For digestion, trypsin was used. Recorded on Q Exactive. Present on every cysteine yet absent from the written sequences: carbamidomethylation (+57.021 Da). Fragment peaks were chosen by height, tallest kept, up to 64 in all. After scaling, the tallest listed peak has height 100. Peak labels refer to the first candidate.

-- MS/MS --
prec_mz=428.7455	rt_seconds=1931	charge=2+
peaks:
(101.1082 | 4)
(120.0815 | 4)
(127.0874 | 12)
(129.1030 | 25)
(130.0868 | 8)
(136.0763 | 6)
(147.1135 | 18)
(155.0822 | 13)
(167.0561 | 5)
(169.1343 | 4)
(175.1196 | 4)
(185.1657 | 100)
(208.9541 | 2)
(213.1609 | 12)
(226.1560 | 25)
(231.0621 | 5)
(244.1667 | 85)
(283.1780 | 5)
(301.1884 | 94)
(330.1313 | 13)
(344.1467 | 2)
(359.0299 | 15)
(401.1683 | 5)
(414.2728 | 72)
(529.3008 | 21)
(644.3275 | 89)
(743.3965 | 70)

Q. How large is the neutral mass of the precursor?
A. Neutral mass: 855.476 Da; formula: (m/z − 1.00728) × 2.

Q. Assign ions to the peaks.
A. immonium K at 101.1082; internal GP-CO at 127.0874; y1-H2O at 129.1030; y1-NH3 at 130.0868; y1 at 147.1135; internal GP at 155.0822; a2 at 185.1657; b2 at 213.1609; y2-H2O at 226.1560; internal DD at 231.0621; y2 at 244.1667; y3-H2O at 283.1780; y3 at 301.1884; internal VDD at 330.1313; internal DDL at 344.1467; internal DDLG at 401.1683; y4 at 414.2728; y5 at 529.3008; y6 at 644.3275; y7 at 743.3965

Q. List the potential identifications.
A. IVDDLGPK
Confidence: secure

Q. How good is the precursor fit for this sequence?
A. The calculated m/z is 428.7424, so the error is +7.3 ppm.

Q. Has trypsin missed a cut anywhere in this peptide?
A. Missed cleavages: none.

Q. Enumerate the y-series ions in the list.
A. y1, y2, y3, y4, y5, y6 and y7.